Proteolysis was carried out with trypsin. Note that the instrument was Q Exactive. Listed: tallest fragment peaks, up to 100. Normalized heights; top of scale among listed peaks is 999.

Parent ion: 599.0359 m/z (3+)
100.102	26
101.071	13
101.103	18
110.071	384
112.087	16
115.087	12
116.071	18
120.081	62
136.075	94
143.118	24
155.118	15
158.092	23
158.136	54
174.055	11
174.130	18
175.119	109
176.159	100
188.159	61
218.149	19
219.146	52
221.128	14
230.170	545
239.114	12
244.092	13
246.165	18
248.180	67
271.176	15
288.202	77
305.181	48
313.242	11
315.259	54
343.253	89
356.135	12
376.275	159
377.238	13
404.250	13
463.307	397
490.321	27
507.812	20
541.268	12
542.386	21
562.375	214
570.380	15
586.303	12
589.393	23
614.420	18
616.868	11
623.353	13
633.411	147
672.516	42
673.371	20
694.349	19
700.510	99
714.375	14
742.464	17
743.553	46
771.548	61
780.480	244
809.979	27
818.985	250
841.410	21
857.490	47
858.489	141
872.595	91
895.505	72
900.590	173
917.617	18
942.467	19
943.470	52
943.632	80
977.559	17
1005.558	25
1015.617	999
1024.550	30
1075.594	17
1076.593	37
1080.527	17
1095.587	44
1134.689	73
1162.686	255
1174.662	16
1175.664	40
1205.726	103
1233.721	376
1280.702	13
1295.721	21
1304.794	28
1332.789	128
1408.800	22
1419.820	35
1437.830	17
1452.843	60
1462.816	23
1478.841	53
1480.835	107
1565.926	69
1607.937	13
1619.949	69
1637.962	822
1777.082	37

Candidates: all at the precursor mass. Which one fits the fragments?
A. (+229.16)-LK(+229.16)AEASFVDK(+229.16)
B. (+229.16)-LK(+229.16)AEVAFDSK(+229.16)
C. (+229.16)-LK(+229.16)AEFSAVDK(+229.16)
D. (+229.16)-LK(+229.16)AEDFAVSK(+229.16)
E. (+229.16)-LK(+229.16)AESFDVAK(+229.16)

Answer: D ((+229.16)-LK(+229.16)AEDFAVSK(+229.16)). Matched b and y ions stand at 12 for A, 12 for B, 13 for C, 18 for D and 11 for E.

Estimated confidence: 99%
Peak identities: Imm-F at 120.081; intact tag at 230.170; a1+ at 315.259; b1+ at 343.253; y1+ at 376.275; y2+ at 463.307; y3+ at 562.375; y4+ at 633.411; a2+ at 672.516; internal K(+229.16)AED at 673.371; b2+ at 700.510; a3+ at 743.553; b3+ at 771.548; y5+ at 780.480; a4+ at 872.595; y6+ at 895.505; b4+ at 900.590; b5+ at 1015.617; y7+ at 1024.550; y8+ at 1095.587; a6+ at 1134.689; b6+ at 1162.686; a7+ at 1205.726; b7+ at 1233.721; a8+ at 1304.794; b8+ at 1332.789; b9+ at 1419.820; y9+ at 1452.843